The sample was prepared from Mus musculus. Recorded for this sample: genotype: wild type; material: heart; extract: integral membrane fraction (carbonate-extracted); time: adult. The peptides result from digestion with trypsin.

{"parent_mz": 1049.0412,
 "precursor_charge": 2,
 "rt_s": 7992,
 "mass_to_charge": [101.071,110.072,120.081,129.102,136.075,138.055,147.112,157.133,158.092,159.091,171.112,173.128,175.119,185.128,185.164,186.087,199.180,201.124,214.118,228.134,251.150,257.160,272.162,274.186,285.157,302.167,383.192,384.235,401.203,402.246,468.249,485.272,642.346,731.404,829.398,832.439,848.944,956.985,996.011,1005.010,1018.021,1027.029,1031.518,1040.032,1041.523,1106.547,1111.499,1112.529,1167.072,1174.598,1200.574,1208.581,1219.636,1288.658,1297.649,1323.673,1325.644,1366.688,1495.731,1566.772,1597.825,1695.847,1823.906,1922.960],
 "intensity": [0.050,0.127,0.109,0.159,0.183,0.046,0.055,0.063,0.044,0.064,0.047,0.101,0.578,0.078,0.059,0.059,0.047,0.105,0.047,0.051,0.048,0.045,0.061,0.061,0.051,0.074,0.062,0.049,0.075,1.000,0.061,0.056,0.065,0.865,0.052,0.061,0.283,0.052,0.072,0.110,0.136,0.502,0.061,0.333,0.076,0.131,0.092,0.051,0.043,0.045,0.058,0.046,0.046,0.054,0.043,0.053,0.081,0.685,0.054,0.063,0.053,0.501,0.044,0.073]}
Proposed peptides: not identified
Measured neutral mass: 2096.068 Da